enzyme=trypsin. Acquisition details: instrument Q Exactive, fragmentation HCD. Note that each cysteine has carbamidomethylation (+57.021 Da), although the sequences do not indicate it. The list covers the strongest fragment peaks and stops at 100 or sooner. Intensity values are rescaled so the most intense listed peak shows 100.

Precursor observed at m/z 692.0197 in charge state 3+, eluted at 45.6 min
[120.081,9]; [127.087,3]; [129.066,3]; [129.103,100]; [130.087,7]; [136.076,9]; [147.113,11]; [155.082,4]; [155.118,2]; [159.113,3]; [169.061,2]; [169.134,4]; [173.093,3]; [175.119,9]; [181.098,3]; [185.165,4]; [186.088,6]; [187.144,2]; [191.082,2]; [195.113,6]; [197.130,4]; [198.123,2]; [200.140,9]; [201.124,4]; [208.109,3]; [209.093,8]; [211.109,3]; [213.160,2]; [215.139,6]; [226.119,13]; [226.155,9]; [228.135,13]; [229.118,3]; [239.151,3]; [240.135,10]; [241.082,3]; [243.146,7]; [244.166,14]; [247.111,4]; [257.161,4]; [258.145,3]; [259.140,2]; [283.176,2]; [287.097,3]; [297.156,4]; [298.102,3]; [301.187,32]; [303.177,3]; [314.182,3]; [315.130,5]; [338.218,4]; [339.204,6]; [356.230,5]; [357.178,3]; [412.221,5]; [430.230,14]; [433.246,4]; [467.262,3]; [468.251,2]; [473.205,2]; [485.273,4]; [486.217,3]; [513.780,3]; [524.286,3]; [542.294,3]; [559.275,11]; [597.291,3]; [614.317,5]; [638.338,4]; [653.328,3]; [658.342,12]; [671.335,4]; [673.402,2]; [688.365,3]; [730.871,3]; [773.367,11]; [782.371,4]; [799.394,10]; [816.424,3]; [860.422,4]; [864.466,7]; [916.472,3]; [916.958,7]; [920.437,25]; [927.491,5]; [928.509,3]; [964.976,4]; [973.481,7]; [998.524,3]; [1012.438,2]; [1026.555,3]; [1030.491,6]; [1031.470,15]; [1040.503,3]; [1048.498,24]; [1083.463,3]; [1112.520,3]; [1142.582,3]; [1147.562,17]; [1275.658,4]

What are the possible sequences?
KNLEEGQKVQFDVEEGPK, 0.99

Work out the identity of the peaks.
{"120.081": "immonium F", "127.087": "internal GP-CO", "129.103": "y_1-H2O", "130.087": "y_1-NH3", "147.113": "y_1", "155.082": "internal GP", "186.088": "internal GQ", "200.140": "internal NL-CO", "201.124": "internal VE-CO", "211.109": "internal VE-H2O", "226.119": "b_2-NH3", "226.155": "y_2-H2O", "228.135": "internal NL", "229.118": "internal VE", "243.146": "b_2", "244.166": "y_2", "257.161": "internal QK", "283.176": "y_3-H2O", "301.187": "y_3", "314.182": "internal GQK", "315.130": "internal EGQ", "338.218": "b_3-H2O", "339.204": "b_3-NH3", "356.230": "b_3", "357.178": "internal NLE", "412.221": "y_4-H2O", "430.230": "y_4", "467.262": "b_4-H2O", "468.251": "b_4-NH3", "485.273": "b_4", "486.217": "internal NLEE", "513.780": "b_9^2+", "559.275": "y_5", "597.291": "b_5-NH3", "614.317": "b_5", "638.338": "y_11^2+", "653.328": "b_6-H2O", "658.342": "y_6", "671.335": "b_6", "730.871": "y_13^2+", "773.367": "y_7", "782.371": "b_7-NH3", "799.394": "b_7", "920.437": "y_8", "927.491": "b_8", "964.976": "y_17-NH3^2+", "973.481": "y_17^2+", "1026.555": "b_9", "1030.491": "y_9-H2O", "1031.470": "y_9-NH3", "1048.498": "y_9", "1147.562": "y_10", "1275.658": "y_11"}

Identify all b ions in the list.
b2, b3, b4, b5, b6, b7, b8 and b9.

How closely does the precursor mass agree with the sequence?
The m/z calculates to 692.0199, so the error is -0.3 ppm.

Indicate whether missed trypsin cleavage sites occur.
2 found, after K1 and K8.